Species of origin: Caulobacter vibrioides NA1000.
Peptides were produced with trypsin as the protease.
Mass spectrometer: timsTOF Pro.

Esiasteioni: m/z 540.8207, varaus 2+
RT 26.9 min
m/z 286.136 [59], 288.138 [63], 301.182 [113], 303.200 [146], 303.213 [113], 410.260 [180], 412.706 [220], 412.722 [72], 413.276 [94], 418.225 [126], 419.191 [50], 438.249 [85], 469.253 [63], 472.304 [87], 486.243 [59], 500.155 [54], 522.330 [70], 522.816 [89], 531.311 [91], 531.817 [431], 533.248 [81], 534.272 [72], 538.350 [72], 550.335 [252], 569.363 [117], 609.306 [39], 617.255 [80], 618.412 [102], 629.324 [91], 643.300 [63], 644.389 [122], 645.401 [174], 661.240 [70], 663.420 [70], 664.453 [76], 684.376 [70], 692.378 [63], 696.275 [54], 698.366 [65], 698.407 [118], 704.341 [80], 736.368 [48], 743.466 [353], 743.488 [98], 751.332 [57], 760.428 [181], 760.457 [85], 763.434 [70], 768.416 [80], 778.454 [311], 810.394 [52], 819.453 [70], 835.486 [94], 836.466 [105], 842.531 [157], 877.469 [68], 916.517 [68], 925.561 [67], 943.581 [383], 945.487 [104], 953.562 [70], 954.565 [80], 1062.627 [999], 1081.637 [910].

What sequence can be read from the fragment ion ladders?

Precursor m/z 540.8207, charge 2+, neutral mass 1079.627 Da.

y ions: C-terminus first, starting mass water plus a proton (19.018):
y ion 303.200: +284.182 = a gap, perhaps K + R
y ion 418.225: +115.025 = D
y ion 531.311: +113.086 = L/I
y ion 644.389: +113.078 = L/I
y ion 743.466: +99.077 = V
y ion 842.531: +99.065 = V
y ion 943.581: +101.050 = T
Remainder from the last y ion to MH+: 137.05 = H

b series, read from the N-terminus, starting from a proton (1.007):
b ion 550.335: +549.328 = an open gap
b ion 663.420: +113.085 = L/I
b ion 778.454: +115.034 = D
What is left from the last b ion to MH+ less water: 284.17 = a gap, perhaps Q + R

Sequence with mass gaps: HTVVLLD<284.182>. Mass does not tell L from I, so L stands for either.

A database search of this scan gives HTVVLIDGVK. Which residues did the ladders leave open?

284.182 = GVK (calculated 284.185)
Peptide mass: 1079.634 Da (calculated).

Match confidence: 99%
Annotated peaks: [(303.20, "y3"), (413.28, "int TVVL"), (418.23, "y4"), (531.31, "y5"), (531.82, "prec-H2O^2"), (550.34, "b5"), (644.39, "y6"), (645.40, "b6-H2O"), (663.42, "b6"), (743.47, "y7"), (760.43, "b7-H2O"), (778.45, "b7"), (842.53, "y8"), (916.52, "b9-H2O"), (925.56, "y9-H2O"), (943.58, "y9")]